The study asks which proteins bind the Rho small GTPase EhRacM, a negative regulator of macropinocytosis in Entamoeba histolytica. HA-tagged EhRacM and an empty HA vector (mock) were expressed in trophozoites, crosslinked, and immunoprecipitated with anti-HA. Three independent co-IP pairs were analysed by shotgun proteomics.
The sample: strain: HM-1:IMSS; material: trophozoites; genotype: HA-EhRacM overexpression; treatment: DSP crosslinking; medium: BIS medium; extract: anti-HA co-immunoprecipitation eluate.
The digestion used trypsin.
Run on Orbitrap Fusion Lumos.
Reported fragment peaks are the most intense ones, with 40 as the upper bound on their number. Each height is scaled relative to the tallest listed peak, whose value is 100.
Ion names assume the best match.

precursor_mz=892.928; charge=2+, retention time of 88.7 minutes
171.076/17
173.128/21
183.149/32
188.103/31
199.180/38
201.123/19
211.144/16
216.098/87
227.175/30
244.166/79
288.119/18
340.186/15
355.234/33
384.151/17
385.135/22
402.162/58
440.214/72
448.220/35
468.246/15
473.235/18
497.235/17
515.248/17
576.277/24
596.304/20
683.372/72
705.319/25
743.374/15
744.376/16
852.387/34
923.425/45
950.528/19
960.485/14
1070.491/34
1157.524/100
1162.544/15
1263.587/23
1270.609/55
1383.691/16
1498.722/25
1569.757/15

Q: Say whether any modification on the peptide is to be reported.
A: Negative.

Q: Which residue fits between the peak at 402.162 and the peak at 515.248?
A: The gap equals 113.086 and corresponds to leucine or isoleucine (L/I), which has a residue mass of 113.084.

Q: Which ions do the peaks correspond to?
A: {"173.128": "int LS-CO", "188.103": "a2+", "201.123": "int LS", "216.098": "b2+", "288.119": "int TAD", "384.151": "b4-H2O+", "385.135": "b4-NH3+", "402.162": "b4+", "448.220": "y3+", "497.235": "b5-H2O+", "515.248": "b5+", "576.277": "y4+", "705.319": "y5+", "852.387": "y6+", "923.425": "y7+", "1070.491": "y8+", "1157.524": "y9+", "1270.609": "y10+", "1383.691": "y11+", "1498.722": "y12+", "1569.757": "y13+"}

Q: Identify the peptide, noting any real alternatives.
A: NTADLLSFAFEQWDK
Confidence: confident
Looks chimeric with: LLQPIEQQFISITDSFEPINDPK [z=3] - b2+ 227.175, y2+ 244.166, b3+ 355.234, y4+ 473.235, y6+ 683.372, b8+ 950.528